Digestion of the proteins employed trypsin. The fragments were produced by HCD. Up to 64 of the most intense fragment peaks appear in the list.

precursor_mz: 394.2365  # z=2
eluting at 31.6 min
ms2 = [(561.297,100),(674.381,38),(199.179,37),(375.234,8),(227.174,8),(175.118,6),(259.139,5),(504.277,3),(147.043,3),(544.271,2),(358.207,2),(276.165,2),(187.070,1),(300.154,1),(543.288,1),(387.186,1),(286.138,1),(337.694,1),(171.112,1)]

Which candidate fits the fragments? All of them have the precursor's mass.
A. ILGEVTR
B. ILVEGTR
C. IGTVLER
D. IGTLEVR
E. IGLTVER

ILGEVTR (A). Matched b and y ions per candidate: 8 for A, 6 for B, 4 for C, 4 for D and 5 for E.

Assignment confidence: 99%
Labelled peaks: {"175.118": "y(1)", "276.165": "y(2)", "375.234": "y(3)", "504.277": "y(4)", "561.297": "y(5)", "674.381": "y(6)", "337.694": "y(6)²⁺", "227.174": "b(2)", "259.139": "y(2)-NH3", "358.207": "y(3)-NH3", "543.288": "y(5)-H2O", "544.271": "y(5)-NH3", "199.179": "a(2)", "171.112": "int. LG", "187.070": "int. GE", "286.138": "int. GEV", "300.154": "int. LGE", "387.186": "int. GEVT"}